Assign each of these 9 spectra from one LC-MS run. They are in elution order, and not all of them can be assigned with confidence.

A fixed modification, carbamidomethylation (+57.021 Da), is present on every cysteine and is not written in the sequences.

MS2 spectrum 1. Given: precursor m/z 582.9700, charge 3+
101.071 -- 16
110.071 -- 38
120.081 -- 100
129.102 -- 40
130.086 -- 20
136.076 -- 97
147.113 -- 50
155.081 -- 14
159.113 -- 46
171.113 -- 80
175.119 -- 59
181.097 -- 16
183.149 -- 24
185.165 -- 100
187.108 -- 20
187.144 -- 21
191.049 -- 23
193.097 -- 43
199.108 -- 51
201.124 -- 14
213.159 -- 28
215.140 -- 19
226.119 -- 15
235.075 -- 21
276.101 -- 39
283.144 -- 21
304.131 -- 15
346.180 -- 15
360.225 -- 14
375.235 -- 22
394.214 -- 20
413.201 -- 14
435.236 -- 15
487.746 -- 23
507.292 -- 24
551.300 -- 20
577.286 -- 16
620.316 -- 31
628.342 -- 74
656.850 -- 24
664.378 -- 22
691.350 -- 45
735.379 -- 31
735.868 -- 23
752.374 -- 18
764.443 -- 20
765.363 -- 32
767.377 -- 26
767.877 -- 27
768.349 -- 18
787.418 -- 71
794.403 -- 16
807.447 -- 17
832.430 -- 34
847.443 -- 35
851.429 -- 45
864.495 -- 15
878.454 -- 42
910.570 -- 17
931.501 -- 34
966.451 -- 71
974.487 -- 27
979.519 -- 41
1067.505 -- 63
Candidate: GYTLPSHIISTSDVTR, fair
What each peak is: imm(H) = 110.07; imm(Y) = 136.08; y1 = 175.12; a2 = 193.10; b3-H2O = 304.13; y3 = 375.24; b8++ = 435.24; y5 = 577.29; b12-H2O++ = 620.32; y12++ = 656.85; y7 = 765.36; b8-H2O = 851.43; y8 = 878.45

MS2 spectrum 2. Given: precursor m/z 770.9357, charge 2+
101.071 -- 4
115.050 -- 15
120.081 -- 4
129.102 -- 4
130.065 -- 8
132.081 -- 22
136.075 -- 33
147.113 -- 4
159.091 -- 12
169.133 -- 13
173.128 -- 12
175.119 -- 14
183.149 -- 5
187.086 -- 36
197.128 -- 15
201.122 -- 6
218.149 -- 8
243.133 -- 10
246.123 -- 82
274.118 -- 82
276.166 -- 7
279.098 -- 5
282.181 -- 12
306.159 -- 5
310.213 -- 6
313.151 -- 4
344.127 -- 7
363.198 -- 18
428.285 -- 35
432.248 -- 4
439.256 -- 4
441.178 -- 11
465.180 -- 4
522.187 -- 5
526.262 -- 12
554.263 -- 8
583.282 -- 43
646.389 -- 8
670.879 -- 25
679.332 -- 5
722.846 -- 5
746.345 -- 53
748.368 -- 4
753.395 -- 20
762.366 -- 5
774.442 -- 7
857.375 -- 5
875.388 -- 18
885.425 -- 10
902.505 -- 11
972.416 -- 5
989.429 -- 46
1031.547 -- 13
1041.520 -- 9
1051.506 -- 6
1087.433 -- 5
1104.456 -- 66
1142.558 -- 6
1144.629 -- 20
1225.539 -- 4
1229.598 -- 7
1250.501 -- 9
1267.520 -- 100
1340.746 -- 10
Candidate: TVPVLEQQGTVITR, good
Mass error: -3.4 ppm
What each peak is: imm(Q) = 101.07; a2 = 173.13; y1 = 175.12; b2 = 201.12; y2 = 276.17; y6 = 646.39; y12++ = 670.88; y7 = 774.44; y8 = 902.51; y9 = 1031.55; y10 = 1144.63; y12 = 1340.75

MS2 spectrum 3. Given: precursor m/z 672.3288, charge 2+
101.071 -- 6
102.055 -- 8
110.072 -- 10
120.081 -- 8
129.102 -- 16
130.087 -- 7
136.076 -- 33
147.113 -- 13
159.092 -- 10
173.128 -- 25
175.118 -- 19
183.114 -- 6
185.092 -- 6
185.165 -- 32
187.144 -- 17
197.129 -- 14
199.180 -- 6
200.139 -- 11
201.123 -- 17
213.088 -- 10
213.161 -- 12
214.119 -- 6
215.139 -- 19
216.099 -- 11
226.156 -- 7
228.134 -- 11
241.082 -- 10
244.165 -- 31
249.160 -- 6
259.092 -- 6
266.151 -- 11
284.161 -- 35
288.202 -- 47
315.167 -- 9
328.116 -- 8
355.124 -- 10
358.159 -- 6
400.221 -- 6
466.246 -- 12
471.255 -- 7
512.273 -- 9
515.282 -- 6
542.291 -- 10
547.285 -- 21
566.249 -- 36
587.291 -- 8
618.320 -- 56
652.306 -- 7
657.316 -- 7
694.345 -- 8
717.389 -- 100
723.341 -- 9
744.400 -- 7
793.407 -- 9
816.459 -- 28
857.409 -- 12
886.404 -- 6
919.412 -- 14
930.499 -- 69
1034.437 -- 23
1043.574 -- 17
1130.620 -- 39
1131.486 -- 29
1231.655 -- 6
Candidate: VIPDDFDAAVN(-nh3)GK, fair
What each peak is: imm(F) = 120.08; y1-H2O = 129.10; y1-NH3 = 130.09; y1 = 147.11; a2 = 185.17; b2 = 213.16; y4 = 400.22; y5 = 471.26; y6 = 542.29; y11++ = 566.25; y7 = 657.32; y9 = 919.41; y10 = 1034.44; y11 = 1131.49

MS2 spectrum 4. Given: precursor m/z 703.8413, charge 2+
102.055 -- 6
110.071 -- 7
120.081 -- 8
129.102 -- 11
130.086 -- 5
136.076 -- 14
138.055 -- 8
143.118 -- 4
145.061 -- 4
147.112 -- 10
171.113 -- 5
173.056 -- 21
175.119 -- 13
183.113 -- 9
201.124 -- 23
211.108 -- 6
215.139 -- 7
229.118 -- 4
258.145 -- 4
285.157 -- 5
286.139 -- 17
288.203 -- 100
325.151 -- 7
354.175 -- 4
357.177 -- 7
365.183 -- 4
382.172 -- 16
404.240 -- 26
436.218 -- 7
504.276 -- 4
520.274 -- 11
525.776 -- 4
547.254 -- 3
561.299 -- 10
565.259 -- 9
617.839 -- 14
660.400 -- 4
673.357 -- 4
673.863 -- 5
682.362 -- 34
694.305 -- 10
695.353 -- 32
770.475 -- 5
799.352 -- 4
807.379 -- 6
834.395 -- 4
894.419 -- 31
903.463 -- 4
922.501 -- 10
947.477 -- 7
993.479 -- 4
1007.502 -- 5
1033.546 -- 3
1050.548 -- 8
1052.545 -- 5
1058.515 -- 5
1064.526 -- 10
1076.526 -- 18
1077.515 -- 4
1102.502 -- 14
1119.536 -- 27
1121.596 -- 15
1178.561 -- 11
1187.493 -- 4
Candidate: EVNGLSLEEAW(diox)K, good
Mass error: -3.2 ppm
What each peak is: a1 = 102.06; y1-H2O = 129.10; y1-NH3 = 130.09; y1 = 147.11; a2 = 201.12; b2-H2O = 211.11; b2 = 229.12; internal-GLS = 258.15; internal-NGL = 285.16; b3-H2O = 325.15; y2 = 365.18; b4-H2O = 382.17; y3 = 436.22; y4-H2O = 547.25; y4 = 565.26; y5 = 694.31; y6 = 807.38; y7 = 894.42; y8 = 1007.50; y9 = 1064.53; y10 = 1178.56

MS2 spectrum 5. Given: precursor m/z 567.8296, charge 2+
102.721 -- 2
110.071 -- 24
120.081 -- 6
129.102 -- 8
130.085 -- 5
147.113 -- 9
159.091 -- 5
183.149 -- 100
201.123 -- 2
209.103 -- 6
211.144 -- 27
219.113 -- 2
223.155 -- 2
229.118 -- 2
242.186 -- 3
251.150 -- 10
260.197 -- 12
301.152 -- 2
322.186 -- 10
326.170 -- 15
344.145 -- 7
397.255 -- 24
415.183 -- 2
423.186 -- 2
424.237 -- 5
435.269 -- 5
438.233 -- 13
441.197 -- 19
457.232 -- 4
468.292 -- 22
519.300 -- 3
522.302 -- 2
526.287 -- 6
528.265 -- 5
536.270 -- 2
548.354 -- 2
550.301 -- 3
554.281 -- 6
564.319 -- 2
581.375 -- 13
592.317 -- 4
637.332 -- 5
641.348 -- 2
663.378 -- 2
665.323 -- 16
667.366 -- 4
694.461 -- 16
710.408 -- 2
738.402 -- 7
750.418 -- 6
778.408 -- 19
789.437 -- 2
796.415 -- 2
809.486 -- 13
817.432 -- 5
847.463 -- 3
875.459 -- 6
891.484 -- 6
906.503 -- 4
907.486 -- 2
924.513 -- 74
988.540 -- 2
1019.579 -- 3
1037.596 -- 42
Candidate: PLDDLIAHLK, firm
Mass error: +0.2 ppm
What each peak is: imm(H) = 110.07; y1-H2O = 129.10; y1-NH3 = 130.09; y1 = 147.11; a2 = 183.15; internal-LD-CO = 201.12; internal-AH = 209.10; b2 = 211.14; internal-HL-CO = 223.16; internal-LD = 229.12; y2-H2O = 242.19; internal-HL = 251.15; y2 = 260.20; internal-IAH = 322.19; b3 = 326.17; internal-LDD = 344.15; y3 = 397.26; b4-H2O = 423.19; internal-LIAH = 435.27; b8++ = 438.23; b4 = 441.20; internal-LDDL = 457.23; y4 = 468.29; y9++ = 519.30; a5 = 526.29; b5-H2O = 536.27; b5 = 554.28; y5 = 581.38; b6 = 667.37; y6 = 694.46; a7 = 710.41; b7 = 738.40; y7 = 809.49; a8 = 847.46; b8 = 875.46; y8-H2O = 906.50; y8-NH3 = 907.49; y8 = 924.51; b9 = 988.54; y9-H2O = 1019.58; y9 = 1037.60

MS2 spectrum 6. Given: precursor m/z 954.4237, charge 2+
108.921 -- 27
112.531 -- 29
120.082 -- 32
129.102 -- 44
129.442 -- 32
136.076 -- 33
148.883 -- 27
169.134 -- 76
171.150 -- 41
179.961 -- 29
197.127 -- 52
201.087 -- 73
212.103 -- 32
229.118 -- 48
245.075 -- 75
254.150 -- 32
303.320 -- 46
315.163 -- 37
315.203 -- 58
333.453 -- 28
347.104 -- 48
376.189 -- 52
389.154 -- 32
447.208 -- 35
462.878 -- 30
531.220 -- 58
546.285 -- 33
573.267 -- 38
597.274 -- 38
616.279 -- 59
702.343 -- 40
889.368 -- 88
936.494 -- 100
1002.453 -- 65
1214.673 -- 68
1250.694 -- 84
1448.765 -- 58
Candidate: ICDQVSDAILDACLAED, good
Mass error: +2.1 ppm
What each peak is: y2-H2O = 245.08; y4 = 447.21; b5 = 616.28; b8 = 889.37; b9 = 1002.45

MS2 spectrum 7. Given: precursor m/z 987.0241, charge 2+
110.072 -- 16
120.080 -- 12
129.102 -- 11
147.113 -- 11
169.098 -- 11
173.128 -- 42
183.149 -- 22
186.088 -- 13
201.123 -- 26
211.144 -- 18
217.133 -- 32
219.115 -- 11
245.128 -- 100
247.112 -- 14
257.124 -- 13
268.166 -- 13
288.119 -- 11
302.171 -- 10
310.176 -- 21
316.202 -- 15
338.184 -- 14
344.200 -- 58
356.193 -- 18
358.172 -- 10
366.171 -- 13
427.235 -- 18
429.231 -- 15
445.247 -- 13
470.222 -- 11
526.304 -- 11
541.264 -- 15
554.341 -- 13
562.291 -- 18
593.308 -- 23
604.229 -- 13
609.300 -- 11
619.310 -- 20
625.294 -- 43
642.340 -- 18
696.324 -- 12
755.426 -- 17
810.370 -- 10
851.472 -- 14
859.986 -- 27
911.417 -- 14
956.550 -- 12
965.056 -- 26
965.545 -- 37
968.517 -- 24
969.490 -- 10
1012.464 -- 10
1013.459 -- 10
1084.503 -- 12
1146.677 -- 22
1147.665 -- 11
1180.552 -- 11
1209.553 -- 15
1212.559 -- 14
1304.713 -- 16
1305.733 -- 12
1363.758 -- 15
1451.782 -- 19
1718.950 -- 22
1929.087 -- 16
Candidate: ITDVVNIGIGGSDLGPVM(ox)VT, good
Mass error: +7.6 ppm
Species: Candida albicans
What each peak is: y2-H2O = 201.12; a3 = 302.17; y3 = 366.17; b4 = 429.23; y5 = 562.29; y6 = 619.31; b6 = 642.34; b7 = 755.43; b10-NH3 = 965.55

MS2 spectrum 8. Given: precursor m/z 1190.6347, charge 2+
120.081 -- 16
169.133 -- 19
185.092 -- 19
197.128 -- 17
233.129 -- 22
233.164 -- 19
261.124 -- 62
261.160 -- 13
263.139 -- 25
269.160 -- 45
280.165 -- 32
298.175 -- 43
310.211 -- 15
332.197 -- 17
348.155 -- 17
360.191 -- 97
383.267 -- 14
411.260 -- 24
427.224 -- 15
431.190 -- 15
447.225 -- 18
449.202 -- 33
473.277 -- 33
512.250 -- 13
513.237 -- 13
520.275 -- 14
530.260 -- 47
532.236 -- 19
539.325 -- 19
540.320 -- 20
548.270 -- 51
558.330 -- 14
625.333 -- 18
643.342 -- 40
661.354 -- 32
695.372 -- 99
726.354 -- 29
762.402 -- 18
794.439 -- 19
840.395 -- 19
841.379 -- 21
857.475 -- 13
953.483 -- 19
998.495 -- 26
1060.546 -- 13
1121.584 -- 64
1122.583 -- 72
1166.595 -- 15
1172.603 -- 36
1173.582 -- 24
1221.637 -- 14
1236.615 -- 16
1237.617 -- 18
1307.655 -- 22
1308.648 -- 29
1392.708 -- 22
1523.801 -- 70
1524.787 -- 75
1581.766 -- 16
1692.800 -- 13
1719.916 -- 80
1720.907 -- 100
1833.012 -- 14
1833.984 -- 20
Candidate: TSPYVLPVPFLNVLNGGSHAGGAL, good
Mass error: -1.6 ppm
Species: Saccharomyces cerevisiae
What each peak is: imm(F) = 120.08; internal-VLP = 310.21; internal-SPY = 348.16; internal-PYV = 360.19; b4-H2O = 431.19; internal-SPYV = 447.23; b4 = 449.20; internal-PYVL = 473.28; a5 = 520.28; b5-H2O = 530.26; b5 = 548.27; b6-H2O = 643.34; b6 = 661.35; y9 = 726.35; y16++ = 762.40; y10 = 840.40; b8 = 857.48; y11 = 953.48; y13 = 1166.60; y16 = 1523.80; y18 = 1719.92; y18 13C = 1720.91; y19 = 1833.01

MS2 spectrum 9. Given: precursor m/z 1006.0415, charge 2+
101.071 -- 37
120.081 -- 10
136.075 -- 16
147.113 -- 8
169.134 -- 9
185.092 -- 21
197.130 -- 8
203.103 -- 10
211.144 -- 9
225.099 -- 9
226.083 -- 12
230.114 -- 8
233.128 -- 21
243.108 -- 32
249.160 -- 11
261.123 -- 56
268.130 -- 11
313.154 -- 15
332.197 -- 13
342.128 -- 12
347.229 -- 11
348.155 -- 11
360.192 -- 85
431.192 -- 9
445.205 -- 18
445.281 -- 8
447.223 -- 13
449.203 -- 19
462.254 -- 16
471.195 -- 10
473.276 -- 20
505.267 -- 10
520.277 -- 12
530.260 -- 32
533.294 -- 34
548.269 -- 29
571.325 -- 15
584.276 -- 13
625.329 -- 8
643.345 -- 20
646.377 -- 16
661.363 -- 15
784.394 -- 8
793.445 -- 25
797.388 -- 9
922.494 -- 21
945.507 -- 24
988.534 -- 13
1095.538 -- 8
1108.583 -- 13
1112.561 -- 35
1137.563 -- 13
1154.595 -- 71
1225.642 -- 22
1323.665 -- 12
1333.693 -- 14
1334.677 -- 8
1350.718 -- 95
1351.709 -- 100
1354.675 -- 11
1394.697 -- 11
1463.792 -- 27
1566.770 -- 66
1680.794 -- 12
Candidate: TSPYVLPVPFLNVLNGGSH, good
Mass error: +5.5 ppm
Species: Saccharomyces cerevisiae
What each peak is: imm(F) = 120.08; imm(Y) = 136.08; y2-H2O = 225.10; y2 = 243.11; b3-H2O = 268.13; internal-SPY = 348.16; internal-PYV = 360.19; b4-H2O = 431.19; y9-NH3++ = 447.22; b4 = 449.20; y5 = 471.20; internal-PYVL = 473.28; y10-H2O++ = 520.28; b5-H2O = 530.26; b5 = 548.27; internal-PFLNV = 571.33; y6 = 584.28; b6-H2O = 643.35; b6 = 661.36; y8 = 797.39; y11-NH3 = 1137.56; y11 = 1154.60; y13-NH3 = 1333.69; y13 = 1350.72; y14 = 1463.79

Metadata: Digest: trypsin. Precursors were fragmented using HCD.